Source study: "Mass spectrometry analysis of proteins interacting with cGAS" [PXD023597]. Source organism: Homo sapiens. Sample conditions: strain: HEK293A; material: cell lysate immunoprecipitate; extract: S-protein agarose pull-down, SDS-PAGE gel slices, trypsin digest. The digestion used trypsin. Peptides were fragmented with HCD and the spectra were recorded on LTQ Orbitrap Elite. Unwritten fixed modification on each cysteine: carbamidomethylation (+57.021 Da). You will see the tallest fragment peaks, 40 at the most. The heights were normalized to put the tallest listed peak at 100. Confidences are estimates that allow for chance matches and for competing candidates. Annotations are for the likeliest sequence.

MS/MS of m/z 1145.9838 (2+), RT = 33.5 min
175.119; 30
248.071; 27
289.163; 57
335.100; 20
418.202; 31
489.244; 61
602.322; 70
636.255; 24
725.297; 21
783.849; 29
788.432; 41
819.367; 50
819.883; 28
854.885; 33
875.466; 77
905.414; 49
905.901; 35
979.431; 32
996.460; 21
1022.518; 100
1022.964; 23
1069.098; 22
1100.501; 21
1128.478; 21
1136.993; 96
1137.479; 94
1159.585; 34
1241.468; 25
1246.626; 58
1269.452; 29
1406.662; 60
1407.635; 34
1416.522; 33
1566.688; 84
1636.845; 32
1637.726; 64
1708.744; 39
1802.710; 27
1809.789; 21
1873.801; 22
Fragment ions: y1 +R at 175.119 | y2 +N at 289.163 | y3 +Q[Deamidated] at 418.202 | y4 +A at 489.244 | y5 +L at 602.322 | y7 +SV at 788.432 | y8 +S at 875.466 | y9 +F at 1022.518 | y10 +H at 1159.585 | y11 +S at 1246.626 | y12 +C at 1406.662 | y13 +C at 1566.688 | y13^2 at 783.849 | y14 +A at 1637.726 | y14^2 at 819.367 | y15 +A at 1708.744 | y15^2 at 854.885 | y16 +T at 1809.789 | y16^2 at 905.414 | b2 +SC at 248.071 | b3 +S at 335.100 | b7 at 725.297 | b11 at 1269.452 | b12 +F at 1416.522 | b16 at 1802.710 | b17 +A at 1873.801 | b6-18 at 636.255 | precursor-18^2 at 1136.993 | precursor-17^2 at 1137.479
Likeliest peptide: SCSFTAACCSHFSSVLAQ[Deamidated]NR (0.95)
Molecular formula: C93H143N29O33S3
Calculated monoisotopic mass: 2289.9565 Da
Matched intensity: 82%
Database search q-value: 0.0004
From protein: Ribonuclease inhibitor (RNH1, P13489)
Position in protein: 322-341
Species: Homo sapiens
Neutral mass: 2289.953 Da
Stretches of unproven order: S1-C2, S14-V15